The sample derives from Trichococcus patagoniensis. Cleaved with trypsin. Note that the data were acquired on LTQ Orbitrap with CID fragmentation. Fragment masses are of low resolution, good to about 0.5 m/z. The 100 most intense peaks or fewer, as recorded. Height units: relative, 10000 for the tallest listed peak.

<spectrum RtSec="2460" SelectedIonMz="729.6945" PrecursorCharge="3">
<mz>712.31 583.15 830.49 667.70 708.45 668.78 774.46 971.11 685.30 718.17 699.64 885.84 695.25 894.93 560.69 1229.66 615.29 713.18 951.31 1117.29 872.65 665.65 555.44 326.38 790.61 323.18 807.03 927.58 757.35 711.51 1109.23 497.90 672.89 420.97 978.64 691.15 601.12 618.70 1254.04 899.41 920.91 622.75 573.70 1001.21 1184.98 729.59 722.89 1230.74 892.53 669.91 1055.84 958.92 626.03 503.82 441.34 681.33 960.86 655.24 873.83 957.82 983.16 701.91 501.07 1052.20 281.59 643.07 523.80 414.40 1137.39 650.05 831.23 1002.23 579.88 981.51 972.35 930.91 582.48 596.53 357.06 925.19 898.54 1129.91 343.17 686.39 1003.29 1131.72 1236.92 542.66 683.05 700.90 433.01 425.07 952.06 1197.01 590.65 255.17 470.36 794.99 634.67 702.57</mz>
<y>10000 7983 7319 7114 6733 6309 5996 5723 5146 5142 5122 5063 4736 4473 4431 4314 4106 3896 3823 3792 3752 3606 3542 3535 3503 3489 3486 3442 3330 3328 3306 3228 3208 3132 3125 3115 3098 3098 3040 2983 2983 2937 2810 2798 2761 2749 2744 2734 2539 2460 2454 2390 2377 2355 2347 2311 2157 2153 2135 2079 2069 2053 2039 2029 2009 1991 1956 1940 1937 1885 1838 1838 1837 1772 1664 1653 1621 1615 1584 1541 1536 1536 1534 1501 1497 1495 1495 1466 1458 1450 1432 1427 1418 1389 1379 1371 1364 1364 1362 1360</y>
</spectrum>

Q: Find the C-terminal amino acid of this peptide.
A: It is lysine (K).

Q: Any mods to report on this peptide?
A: No, none.

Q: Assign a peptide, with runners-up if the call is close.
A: SVVLEDFYRPEFMPSNEK
Estimated confidence: 95%
Not ruled out: none close

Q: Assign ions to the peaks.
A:
- y8, 981.51
- y11++, 699.64
- y13++, 830.49
- y14++, 894.93
- y15++, 951.31
- y16++, 1001.21
- y17+++, 700.90
- b9++, 555.44
- b15++, 899.41

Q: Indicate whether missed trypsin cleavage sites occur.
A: No missed cleavages.

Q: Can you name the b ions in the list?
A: b9 and b15.

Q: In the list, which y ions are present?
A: y8, y11, y13, y14, y15, y16 and y17.